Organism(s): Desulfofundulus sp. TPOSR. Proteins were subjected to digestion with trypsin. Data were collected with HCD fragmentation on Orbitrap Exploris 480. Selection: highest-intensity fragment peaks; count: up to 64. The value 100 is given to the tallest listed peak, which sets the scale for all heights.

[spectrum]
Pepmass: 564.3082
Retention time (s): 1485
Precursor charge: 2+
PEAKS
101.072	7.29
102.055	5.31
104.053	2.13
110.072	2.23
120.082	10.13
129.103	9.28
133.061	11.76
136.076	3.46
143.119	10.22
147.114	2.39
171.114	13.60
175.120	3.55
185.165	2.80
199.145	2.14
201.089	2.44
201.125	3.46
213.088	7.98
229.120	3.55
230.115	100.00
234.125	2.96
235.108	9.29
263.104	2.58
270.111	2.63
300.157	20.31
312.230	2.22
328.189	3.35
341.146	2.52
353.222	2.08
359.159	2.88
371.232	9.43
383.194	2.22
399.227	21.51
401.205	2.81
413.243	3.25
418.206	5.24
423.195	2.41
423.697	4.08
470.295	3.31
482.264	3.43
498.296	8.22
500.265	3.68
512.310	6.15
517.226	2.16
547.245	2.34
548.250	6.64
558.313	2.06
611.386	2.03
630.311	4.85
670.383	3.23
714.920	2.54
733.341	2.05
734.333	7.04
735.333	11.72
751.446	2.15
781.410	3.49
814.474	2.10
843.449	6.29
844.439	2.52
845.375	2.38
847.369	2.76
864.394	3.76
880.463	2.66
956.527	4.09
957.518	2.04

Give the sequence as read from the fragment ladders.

The neutral mass of the precursor (m/z 564.3082, 2+) is 1126.602 Da.

Reading the y ions from the C-terminus, with water plus a proton (19.018) as the start:
y1 133.061: +114.043 = N
y2 230.115: +97.054 = P
y3 359.159: +129.044 = E
y5 517.226: +158.067 = a gap consistent with A + S, or G + T
y6 630.311: +113.085 = L/I
Subtract the last y ion from the whole peptide (MH+): 497.30 = residues not identified by this step

Beginning at a proton (1.007), read the b ions from the N-terminus:
b2 171.114: +170.107 = a gap consistent with A + V, or G + L/I
b3 300.157: +129.043 = E
b4 399.227: +99.070 = V
b5 498.296: +99.069 = V
b6 611.386: +113.090 = L/I

Sequence with mass gaps: [gap 170.107]EVVL[gap 158.067]EPN. Any L could be I.

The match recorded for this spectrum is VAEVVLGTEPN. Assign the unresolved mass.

- VA: calculated 170.106, observed 170.107
- GT: calculated 158.069, observed 158.067
Peptide mass: 1126.587 Da (calculated).

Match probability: 90%
Peak labels: 230.115 = y2, 399.227 = b4, 300.157 = b3, 171.114 = b2, 133.061 = y1, 143.119 = a2, 371.232 = a4, 498.296 = b5, 213.088 = y2-NH3, 102.055 = immonium E, 630.311 = y6, 229.120 = int. EV, 201.125 = int. EV-CO, 328.189 = int. EVV, 359.159 = y3, 401.205 = int. LGTE, 341.146 = y3-H2O, 201.089 = int. AE, 312.230 = int. VVL, 517.226 = y5, 751.446 = b8-H2O, 199.145 = int. VV, 611.386 = b6